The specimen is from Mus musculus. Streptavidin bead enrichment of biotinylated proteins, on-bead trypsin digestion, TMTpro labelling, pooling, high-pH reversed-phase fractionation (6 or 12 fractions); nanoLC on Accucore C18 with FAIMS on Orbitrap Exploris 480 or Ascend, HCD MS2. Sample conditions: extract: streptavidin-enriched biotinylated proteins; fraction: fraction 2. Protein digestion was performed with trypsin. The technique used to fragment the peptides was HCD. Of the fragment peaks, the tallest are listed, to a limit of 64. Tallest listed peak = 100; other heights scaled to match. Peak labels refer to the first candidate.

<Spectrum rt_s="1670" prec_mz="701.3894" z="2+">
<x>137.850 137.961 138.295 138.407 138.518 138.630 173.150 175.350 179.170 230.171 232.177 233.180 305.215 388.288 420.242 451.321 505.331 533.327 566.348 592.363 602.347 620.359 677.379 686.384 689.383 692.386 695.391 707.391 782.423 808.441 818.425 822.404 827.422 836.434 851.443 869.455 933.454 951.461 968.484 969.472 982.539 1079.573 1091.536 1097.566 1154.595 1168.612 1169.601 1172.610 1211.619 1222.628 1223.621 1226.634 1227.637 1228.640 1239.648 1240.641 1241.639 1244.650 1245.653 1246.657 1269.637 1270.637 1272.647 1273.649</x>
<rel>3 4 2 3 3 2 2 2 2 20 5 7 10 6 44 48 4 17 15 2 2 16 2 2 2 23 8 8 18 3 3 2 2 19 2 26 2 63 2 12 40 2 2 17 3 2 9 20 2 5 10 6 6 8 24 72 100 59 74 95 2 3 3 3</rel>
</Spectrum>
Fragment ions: intact tag 305.215, b1 420.242, y1 451.321, a2 505.331, b2 533.327, y2 566.348, a3 592.363, b3-H2O 602.347, b3 620.359, y3-H2O 677.379, b4-H2O 689.383, parent-H2O++ 692.386, y3 695.391, b4 707.391, y4 782.423, a5 808.441, b5-H2O 818.425, b5 836.434, y5-H2O 851.443, y5 869.455, b6-H2O 933.454, b6 951.461, y6 982.539
Interpretation: [TMTpro]-DLSSEDK[TMTpro]
Conf.: 0.99
Molecular formula: C47[13C]14H102N10[15N]4O22 | Calculated mass: 1400.7644 Da | Bonds covered: 6 of 6 | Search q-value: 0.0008 | Protein match: Tetraspanin-2 (Tspan2, Q922J6) | Position in protein: 44-50 | Neutral mass: 1400.764 Da | Order taken from the database: none